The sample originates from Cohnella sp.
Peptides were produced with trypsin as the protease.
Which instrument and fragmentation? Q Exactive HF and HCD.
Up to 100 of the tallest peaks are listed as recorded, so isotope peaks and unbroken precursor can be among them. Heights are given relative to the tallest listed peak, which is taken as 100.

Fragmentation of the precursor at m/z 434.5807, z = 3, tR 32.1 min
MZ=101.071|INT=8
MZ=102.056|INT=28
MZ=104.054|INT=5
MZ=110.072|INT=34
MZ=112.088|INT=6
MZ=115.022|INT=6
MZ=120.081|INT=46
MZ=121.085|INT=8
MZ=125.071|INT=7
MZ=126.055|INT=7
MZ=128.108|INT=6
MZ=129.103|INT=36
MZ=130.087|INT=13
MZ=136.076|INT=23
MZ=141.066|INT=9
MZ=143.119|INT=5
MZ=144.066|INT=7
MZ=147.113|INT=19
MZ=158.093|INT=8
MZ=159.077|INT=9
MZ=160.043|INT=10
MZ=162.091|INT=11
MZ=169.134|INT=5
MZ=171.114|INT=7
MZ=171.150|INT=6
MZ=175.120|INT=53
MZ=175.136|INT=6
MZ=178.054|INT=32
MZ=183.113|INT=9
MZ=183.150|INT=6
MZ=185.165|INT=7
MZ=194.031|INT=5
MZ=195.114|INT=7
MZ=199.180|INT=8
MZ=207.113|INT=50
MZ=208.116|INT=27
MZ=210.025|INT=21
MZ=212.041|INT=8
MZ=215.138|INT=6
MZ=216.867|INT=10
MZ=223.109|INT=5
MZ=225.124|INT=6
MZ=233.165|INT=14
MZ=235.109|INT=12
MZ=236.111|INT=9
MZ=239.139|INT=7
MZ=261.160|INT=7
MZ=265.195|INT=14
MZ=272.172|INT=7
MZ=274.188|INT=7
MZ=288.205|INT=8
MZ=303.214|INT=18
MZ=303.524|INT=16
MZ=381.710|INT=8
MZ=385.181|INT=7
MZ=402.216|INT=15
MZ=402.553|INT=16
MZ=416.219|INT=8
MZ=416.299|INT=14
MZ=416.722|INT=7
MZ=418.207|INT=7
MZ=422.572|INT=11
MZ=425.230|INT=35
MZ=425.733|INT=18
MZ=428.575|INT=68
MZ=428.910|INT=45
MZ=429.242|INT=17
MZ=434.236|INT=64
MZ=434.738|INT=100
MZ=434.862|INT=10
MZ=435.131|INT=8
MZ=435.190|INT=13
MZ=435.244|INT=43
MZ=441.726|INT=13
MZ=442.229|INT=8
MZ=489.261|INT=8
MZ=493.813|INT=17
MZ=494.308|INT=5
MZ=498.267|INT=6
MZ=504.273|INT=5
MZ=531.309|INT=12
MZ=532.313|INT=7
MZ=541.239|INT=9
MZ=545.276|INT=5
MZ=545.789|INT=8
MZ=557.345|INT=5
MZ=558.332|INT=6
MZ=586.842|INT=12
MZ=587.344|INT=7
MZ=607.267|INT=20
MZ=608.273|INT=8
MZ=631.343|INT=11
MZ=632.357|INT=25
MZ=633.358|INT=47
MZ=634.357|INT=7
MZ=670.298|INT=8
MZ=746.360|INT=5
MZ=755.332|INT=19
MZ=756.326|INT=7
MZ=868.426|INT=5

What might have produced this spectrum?
1. EGESRVDLLKR 0.99

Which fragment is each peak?
102.056 = a1 | 112.088 = Imm-R-NH3 | 158.093 = y1-NH3 | 159.077 = a2 | 175.120 = y1 | 265.195 = y4++ | 303.214 = y2 | 416.299 = y3 | 428.575 = precursor-H2O+++ | 428.910 = precursor-H2O+++ isotope | 429.242 = precursor-H2O+++ 2nd isotope | 493.813 = y8++ | 541.239 = b5-H2O | 558.332 = y9++ | 586.842 = y10++ | 587.344 = y10++ isotope | 755.332 = b7-H2O | 756.326 = b7-NH3 | 868.426 = b8-H2O

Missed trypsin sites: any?
2 missed: after R5 and K10.

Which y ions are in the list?
y1, y2, y3, y4, y8, y9 and y10.